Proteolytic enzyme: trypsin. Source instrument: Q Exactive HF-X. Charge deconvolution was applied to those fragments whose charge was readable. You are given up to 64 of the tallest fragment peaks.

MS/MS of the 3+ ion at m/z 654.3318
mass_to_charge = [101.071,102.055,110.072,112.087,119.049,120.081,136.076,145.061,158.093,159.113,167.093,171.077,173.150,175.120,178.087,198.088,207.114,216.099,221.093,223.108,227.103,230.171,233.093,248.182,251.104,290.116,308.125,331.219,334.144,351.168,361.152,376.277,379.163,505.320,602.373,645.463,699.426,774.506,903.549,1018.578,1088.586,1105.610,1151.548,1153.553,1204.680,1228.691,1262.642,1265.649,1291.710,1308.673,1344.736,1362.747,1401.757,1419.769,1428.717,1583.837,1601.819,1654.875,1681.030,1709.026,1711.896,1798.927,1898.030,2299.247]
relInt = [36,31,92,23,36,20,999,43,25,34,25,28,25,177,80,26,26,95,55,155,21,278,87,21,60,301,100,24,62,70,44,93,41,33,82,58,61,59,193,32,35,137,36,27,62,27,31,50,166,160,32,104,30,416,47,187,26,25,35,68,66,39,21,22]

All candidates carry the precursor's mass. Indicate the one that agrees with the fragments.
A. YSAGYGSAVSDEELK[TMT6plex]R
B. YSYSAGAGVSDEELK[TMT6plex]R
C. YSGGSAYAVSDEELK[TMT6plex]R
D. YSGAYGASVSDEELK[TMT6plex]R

D
Matched b and y ions per candidate: 11 for A, 8 for B, 9 for C and 13 for D.

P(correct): 0.99
Ion assignments: 175.12 [y(1)] | 645.46 [y(3)] | 774.51 [y(4)] | 903.55 [y(5)] | 1018.58 [y(6)] | 1105.61 [y(7)] | 1204.68 [y(8)] | 1291.71 [y(9)] | 1362.75 [y(10)] | 1419.77 [y(11)] | 251.10 [b(2)] | 308.13 [b(3)] | 379.16 [b(4)] | 158.09 [y(1)-NH3] | 1088.59 [y(7)-NH3] | 1344.74 [y(10)-H2O] | 1401.76 [y(11)-H2O] | 233.09 [b(2)-H2O] | 290.12 [b(3)-H2O] | 361.15 [b(4)-H2O] | 223.11 [a(2)] | 351.17 [a(4)] | 145.06 [internal SG] | 198.09 [internal SGA-H2O] | 216.10 [internal SGA] | 221.09 [internal YG] | 102.06 [E immonium] | 112.09 [R-NH3 immonium] | 136.08 [Y immonium] | 230.17 [intact tag]